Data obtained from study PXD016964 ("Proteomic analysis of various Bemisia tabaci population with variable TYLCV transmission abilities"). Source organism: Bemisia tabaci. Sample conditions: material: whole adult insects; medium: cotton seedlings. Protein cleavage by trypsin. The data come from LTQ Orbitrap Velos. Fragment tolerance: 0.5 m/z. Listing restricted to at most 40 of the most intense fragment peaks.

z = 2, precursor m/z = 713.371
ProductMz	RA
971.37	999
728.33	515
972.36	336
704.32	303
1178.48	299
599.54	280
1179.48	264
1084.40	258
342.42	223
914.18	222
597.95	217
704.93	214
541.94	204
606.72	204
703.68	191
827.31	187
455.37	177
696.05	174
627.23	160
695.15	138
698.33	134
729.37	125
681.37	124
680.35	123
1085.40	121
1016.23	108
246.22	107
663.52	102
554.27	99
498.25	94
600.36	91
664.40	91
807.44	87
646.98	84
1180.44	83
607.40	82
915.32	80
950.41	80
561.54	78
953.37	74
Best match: VNQIGSVTESIAAH
Match confidence: 99%
Molecular formula: C60H100N18O22; Calculated mass: 1424.7260 Da; Intensity explained: 56%; Bond coverage: 8 of 13; From protein: Enolase (BEMITA_LOCUS13484, A0A7S5HG60); Taxon: Bemisia tabaci; Neutral mass: 1424.727 Da
Fragment matches: 455.37 (b4); 498.25 (y5); 606.72 (y12++); 627.23 (y6); 680.35 (b7-H2O); 681.37 (b7-NH3); 698.33 (b7); 704.32 (p-H2O++); 728.33 (y7); 729.37 (y7 isotope); 827.31 (y8); 914.18 (y9); 915.32 (y9 isotope); 953.37 (y10-H2O); 971.37 (y10); 972.36 (y10 isotope); 1084.40 (y11); 1085.40 (y11 isotope)